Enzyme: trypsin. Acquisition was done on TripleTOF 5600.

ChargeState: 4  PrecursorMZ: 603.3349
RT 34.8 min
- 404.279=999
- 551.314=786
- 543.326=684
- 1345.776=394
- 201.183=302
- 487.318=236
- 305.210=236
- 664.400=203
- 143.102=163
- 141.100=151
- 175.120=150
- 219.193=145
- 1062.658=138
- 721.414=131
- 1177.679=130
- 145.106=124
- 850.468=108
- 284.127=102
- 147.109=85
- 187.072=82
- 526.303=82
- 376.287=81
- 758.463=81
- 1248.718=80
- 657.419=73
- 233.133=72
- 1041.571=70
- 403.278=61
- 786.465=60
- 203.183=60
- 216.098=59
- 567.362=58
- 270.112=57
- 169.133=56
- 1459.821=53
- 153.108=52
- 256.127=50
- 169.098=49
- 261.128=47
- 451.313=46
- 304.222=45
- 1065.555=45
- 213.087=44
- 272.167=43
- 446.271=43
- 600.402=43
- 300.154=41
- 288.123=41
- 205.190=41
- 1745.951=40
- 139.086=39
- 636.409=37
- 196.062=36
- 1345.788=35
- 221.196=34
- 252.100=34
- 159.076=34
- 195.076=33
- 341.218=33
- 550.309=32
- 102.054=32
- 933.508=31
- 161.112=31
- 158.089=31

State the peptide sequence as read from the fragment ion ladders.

Precursor neutral mass is 2409.310 Da (m/z 603.3349, charge state 4+).

Beginning at water plus a proton (19.018), read the y ions from the C-terminus:
y1 175.120: +156.102 = R
y 446.271: +271.151 = a gap of unknown composition
y 543.326: +97.055 = P
y 1062.658: +519.332 = perhaps K(+304.21) + S (order unknown)
y 1177.679: +115.021 = D
y 1248.718: +71.039 = A
y 1345.776: +97.058 = P
y 1459.821: +114.045 = N
From the end of the y ladder to the whole peptide (MH+): 950.50 = a gap of unknown composition

Here is the b series, read from the N-terminus and starting from a proton (1.007):
b1 404.279: +403.272 = V with the terminal +304.21
b2 551.314: +147.035 = M(+15.99)
b3 664.400: +113.086 = L/I
b4 721.414: +57.014 = G
b5 850.468: +129.054 = E
b7 1065.555: +215.087 = perhaps N + T, or Q + S (order unknown)

Across the two ladders, b 850.468 to the complement of y 1459.821: 101.04 = T

Sequence with mass gaps: [iTRAQ8plex]-VM[Oxidation]LGETNPAD<519.332>P<271.151>R. I and L are not distinguished.

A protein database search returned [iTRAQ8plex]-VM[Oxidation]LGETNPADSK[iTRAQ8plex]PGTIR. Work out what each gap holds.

The gap of 519.332 is SK[iTRAQ8plex], calculated 519.332.
The gap of 271.151 is GTI, calculated 271.153.
Its calculated mass is 2409.315 Da, and the precursor gives 2409.310.

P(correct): 99%
Peaks accounted for:
102.054 imm E
159.076 int GT
169.098 int PA
175.120 y1
187.072 int GE
216.098 int TN
233.133 int M[Oxidation]L-CO
256.127 int PGT
261.128 int M[Oxidation]L
272.167 y5^2
284.127 int PAD
300.154 int LGE
305.210 intact tag
376.287 a1
404.279 b1
446.271 y4
487.318 b2-CH4SO
526.303 y5-NH3
543.326 y5
551.314 b2
600.402 b3-CH4SO
636.409 a3
657.419 b4-CH4SO
664.400 b3
721.414 b4
786.465 b5-CH4SO
850.468 b5
933.508 b6-H2O
1062.658 y7
1065.555 b7
1177.679 y8
1248.718 y9
1345.776 y10
1459.821 y11